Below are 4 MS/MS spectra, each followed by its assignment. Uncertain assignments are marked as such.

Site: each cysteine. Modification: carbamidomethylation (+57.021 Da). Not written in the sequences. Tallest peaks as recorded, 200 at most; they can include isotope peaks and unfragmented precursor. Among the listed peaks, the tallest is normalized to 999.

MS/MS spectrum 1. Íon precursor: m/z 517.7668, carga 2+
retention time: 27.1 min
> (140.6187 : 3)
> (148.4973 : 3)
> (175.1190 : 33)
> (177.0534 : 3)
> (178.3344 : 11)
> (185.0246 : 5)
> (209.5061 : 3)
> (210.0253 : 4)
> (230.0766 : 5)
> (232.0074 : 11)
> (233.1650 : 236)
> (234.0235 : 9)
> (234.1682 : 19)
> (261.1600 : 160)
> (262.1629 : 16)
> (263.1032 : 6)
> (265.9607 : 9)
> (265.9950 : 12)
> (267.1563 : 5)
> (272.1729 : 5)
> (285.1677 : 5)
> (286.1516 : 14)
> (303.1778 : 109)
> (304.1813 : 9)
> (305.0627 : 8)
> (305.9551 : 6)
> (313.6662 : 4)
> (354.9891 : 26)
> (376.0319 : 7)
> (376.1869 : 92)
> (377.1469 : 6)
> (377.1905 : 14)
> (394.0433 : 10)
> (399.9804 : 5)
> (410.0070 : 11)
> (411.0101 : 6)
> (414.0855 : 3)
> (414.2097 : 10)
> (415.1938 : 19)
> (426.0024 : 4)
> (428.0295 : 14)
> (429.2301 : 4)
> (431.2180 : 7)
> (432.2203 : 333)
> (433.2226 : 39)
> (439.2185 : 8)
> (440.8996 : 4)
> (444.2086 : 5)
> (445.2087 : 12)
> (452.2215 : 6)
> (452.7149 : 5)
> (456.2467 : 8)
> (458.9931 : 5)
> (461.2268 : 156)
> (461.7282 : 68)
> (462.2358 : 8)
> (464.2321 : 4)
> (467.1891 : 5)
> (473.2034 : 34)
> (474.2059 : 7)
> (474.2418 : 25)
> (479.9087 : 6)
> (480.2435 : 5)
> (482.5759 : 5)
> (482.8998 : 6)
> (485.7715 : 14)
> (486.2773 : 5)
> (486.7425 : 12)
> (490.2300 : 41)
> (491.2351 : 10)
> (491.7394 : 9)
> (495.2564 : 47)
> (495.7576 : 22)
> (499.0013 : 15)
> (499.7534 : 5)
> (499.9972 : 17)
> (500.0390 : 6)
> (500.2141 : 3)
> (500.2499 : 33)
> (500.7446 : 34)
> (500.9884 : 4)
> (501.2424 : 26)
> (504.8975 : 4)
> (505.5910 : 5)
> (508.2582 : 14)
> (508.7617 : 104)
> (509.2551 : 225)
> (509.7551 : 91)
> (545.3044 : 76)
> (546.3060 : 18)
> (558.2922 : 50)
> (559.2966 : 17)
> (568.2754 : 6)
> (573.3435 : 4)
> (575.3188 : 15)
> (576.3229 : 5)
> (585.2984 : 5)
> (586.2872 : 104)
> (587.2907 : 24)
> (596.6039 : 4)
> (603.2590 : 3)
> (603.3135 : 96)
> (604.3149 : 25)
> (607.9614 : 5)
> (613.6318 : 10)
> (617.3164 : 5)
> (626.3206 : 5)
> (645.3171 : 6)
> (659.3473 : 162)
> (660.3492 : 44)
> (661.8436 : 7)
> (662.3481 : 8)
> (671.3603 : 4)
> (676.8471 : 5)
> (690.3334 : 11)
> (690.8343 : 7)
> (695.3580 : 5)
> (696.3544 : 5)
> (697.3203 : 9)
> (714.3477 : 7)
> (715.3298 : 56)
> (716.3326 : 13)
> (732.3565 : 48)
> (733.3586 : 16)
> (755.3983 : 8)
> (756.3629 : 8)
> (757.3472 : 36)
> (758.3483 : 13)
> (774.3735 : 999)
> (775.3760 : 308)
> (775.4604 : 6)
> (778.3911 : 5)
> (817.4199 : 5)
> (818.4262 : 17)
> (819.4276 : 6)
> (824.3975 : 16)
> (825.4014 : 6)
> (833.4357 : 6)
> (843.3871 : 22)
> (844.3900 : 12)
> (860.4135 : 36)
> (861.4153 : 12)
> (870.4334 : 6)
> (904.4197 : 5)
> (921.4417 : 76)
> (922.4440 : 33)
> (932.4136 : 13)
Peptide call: LFDNLEQR (confident)
Chemical formula: C45H71N13O15 | Error: -0.2 ppm | Explained intensity: 83% | Bonds covered: 7 of 7 | Measured neutral mass: 1033.519 Da | Order not fixed by the main ion series: none
Peak annotations:
175.12 y1
230.08 internal DN
233.17 a2
234.17 a2 isotope
261.16 b2
262.16 b2 isotope
263.10 internal FD
285.17 y2-H2O
286.15 y2-NH3
303.18 y2
304.18 y2 isotope
376.19 b3
377.15 internal FDN
377.19 b3 isotope
414.21 y3-H2O
415.19 y3-NH3
432.22 y3
433.22 y3 isotope
452.22 y7-H2O++
452.71 y7-NH3++
461.23 y7++
461.73 y7++ isotope
462.24 a4
473.20 b4-NH3
474.21 b4-NH3 isotope
490.23 b4
491.24 b4 isotope
508.76 prec-H2O++
509.26 prec-NH3++
509.76 prec-NH3++ isotope
545.30 y4
546.31 y4 isotope
575.32 a5
576.32 a5 isotope
585.30 b5-H2O
586.29 b5-NH3
587.29 b5-NH3 isotope
603.31 b5
604.31 b5 isotope
659.35 y5
660.35 y5 isotope
714.35 b6-H2O
715.33 b6-NH3
716.33 b6-NH3 isotope
732.36 b6
733.36 b6 isotope
756.36 y6-H2O
757.35 y6-NH3
758.35 y6-NH3 isotope
774.37 y6
775.38 y6 isotope
843.39 b7-NH3
844.39 b7-NH3 isotope
860.41 b7
861.42 b7 isotope
904.42 y7-NH3
921.44 y7
922.44 y7 isotope

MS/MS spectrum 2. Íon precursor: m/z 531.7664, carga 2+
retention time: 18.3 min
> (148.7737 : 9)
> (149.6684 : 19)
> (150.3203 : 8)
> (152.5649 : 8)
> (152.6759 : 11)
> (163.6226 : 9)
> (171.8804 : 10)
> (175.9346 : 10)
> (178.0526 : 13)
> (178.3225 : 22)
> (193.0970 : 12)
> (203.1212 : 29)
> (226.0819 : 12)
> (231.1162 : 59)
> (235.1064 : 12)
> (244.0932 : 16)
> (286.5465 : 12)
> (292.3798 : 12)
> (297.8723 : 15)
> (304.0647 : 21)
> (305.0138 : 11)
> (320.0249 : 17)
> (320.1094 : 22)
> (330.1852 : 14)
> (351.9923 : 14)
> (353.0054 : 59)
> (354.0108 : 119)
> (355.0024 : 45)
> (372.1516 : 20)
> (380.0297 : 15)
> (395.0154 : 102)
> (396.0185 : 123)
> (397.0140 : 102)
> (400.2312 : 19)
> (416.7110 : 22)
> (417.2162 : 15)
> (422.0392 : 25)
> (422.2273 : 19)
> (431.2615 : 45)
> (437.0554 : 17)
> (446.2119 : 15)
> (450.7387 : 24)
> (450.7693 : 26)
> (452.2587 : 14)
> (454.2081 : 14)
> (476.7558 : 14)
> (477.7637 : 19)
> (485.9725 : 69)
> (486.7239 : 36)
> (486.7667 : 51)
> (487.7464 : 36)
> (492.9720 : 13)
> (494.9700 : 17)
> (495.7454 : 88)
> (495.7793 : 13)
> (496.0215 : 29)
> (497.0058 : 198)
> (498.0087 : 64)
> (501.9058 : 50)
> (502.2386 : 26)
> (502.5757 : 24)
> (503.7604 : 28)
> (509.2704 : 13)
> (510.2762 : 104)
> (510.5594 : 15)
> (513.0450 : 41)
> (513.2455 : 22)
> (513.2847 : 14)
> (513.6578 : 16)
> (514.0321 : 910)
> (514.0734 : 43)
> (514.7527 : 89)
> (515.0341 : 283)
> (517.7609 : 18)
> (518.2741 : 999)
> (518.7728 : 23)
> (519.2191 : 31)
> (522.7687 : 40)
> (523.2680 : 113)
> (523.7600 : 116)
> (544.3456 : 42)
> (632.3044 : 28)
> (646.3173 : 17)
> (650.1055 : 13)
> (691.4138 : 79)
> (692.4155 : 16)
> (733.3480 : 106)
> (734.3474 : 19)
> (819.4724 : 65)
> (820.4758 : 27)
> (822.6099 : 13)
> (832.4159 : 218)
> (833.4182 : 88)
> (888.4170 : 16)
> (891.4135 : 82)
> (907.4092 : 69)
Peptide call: VMVSNDIER (probable)
Chemical formula: C43H75N13O16S | Error: +0.7 ppm | Explained intensity: 11% | Bonds covered: 4 of 8 | Measured neutral mass: 1061.518 Da | Order not fixed by the main ion series: V1-M2, N5-E8
Peak annotations:
203.12 a2
231.12 b2
330.19 b3
416.71 y7++
417.22 y7++ isotope
513.25 b5-H2O
646.32 y5
733.35 y6
734.35 y6 isotope
832.42 y7
833.42 y7 isotope
888.42 b8

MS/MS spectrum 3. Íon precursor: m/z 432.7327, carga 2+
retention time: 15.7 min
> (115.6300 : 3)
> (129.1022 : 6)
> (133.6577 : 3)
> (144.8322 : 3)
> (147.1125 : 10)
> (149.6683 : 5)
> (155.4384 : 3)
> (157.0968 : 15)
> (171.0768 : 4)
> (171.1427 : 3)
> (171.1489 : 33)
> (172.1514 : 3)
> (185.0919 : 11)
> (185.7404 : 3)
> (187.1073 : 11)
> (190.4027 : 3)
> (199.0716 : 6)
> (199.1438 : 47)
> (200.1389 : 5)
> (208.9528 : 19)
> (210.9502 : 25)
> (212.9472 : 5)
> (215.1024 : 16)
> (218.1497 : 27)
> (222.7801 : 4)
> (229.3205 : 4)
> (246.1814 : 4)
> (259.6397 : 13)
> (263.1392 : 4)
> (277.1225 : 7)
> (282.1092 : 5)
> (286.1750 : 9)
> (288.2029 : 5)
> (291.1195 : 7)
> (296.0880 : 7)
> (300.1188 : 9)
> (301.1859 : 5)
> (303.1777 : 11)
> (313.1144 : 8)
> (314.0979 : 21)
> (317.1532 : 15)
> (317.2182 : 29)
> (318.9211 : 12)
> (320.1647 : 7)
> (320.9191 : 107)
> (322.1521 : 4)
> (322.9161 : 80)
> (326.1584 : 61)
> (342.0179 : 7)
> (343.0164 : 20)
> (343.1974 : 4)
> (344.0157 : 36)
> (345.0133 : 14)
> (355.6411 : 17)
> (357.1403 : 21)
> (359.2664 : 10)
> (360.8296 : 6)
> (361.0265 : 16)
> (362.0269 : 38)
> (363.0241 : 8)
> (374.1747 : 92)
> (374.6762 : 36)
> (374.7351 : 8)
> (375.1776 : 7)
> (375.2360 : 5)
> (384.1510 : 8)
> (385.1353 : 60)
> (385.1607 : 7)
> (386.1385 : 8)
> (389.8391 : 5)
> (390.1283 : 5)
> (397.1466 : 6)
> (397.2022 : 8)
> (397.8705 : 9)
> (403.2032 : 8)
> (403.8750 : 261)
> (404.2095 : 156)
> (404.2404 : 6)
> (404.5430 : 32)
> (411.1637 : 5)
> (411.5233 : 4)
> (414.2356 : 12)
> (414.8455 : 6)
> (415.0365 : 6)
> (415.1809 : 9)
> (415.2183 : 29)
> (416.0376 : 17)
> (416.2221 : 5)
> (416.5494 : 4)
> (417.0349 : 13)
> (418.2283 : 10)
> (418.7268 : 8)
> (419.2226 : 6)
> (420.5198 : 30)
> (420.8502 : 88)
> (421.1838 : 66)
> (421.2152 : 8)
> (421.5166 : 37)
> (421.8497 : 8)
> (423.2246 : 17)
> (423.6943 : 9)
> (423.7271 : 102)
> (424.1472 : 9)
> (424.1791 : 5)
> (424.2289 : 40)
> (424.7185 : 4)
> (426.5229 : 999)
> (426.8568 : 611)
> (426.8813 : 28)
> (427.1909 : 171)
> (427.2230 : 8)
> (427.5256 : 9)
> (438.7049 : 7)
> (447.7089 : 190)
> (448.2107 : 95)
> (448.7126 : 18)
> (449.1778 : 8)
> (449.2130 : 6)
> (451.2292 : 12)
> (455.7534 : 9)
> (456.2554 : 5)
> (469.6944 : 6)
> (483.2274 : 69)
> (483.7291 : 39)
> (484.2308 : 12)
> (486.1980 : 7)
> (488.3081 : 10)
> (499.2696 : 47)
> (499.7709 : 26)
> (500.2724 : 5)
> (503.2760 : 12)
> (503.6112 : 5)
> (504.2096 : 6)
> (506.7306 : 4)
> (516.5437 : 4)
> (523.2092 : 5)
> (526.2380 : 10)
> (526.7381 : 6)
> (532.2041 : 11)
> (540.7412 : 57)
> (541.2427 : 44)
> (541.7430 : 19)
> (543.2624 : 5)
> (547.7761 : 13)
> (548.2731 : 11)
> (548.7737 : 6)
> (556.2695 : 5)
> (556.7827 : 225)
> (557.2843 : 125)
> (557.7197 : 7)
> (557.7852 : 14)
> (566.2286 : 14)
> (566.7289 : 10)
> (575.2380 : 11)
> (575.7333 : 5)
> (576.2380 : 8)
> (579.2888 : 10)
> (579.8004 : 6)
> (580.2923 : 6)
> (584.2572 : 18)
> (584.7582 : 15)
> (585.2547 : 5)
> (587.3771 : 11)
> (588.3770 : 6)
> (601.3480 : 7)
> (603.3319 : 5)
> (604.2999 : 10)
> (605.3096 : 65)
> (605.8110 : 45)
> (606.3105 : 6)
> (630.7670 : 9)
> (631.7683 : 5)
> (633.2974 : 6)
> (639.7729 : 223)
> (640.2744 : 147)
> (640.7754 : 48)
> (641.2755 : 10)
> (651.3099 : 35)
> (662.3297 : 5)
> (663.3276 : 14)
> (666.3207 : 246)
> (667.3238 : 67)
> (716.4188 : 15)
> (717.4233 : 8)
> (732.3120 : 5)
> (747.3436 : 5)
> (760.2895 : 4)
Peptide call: VVSGAFER (probable)
Chemical formula: C38H61N11O12 | Error: +0.8 ppm | Explained intensity: 9% | Bonds covered: 4 of 7 | Measured neutral mass: 863.451 Da | Order not fixed by the main ion series: F6-R8
Peak annotations:
171.15 a2
172.15 a2 isotope
199.14 b2
286.18 b3
343.20 b4
414.24 b5
423.73 prec-H2O++
424.23 prec-H2O++ isotope
451.23 y3
579.29 y5
580.29 y5 isotope
666.32 y6
667.32 y6 isotope

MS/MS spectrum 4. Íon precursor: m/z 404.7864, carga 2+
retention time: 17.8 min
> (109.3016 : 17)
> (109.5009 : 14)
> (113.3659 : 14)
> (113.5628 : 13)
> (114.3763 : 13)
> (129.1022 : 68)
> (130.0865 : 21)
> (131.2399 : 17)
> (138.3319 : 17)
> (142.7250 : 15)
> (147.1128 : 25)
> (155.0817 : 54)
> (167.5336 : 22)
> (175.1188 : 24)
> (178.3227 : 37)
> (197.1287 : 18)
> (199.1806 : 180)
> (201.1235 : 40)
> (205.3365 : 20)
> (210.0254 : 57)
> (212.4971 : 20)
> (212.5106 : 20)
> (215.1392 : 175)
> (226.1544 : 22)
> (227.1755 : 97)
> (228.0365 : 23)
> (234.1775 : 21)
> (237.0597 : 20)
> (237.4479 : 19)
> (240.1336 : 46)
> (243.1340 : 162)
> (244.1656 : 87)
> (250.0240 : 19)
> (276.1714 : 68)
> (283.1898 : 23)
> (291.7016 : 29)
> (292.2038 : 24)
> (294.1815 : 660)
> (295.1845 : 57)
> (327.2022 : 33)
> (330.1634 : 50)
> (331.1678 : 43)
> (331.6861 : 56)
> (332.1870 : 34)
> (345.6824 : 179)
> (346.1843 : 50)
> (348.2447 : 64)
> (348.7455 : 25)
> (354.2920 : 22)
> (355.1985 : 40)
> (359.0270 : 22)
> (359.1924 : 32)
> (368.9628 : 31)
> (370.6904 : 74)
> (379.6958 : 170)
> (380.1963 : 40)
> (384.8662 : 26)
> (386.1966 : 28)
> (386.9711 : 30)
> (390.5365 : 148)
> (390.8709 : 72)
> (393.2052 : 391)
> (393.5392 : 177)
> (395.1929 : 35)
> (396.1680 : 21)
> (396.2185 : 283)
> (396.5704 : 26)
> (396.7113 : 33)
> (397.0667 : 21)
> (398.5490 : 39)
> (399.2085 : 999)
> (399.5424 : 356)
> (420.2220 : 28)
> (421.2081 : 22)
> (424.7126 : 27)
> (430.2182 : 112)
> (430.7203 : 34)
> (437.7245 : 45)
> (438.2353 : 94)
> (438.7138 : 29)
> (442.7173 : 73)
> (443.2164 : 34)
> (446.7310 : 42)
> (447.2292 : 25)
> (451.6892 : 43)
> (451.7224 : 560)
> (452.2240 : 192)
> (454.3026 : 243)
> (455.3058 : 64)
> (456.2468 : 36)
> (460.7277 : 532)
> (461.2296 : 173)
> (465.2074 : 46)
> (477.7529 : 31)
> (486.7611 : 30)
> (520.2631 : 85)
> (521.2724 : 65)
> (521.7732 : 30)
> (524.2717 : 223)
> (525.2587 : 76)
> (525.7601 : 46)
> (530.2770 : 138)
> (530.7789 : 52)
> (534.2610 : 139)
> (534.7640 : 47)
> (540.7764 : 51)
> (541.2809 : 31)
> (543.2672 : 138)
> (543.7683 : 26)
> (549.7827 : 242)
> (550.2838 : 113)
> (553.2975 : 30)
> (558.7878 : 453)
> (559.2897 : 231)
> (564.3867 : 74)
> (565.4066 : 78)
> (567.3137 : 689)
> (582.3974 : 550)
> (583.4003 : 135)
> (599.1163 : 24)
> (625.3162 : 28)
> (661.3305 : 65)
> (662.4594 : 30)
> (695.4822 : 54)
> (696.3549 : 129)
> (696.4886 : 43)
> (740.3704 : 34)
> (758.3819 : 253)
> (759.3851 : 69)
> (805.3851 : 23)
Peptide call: LIKLPPK (likely)
Measured neutral mass: 807.558 Da
Peak annotations:
129.10 y1-H2O
130.09 y1-NH3
147.11 y1
199.18 a2
226.15 y2-H2O
227.18 b2
244.17 y2
283.19 y5-NH3++
291.70 y5++
348.24 y6++
348.75 y6++ isotope
454.30 y4
455.31 y4 isotope
565.41 b5
582.40 y5
583.40 y5 isotope
662.46 b6
695.48 y6
696.49 y6 isotope

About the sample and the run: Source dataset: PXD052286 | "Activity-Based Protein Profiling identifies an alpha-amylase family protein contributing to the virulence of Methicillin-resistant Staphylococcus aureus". The sample derives from Staphylococcus aureus. The sample: strain: USA300 JE2; material: cells; medium: tryptic soy agar with 100 mM MgCl2; time: 24 h growth; extract: streptavidin enrichment of probe-labelled proteins. The protease used was trypsin. Run on LTQ Orbitrap, fragmented with CID.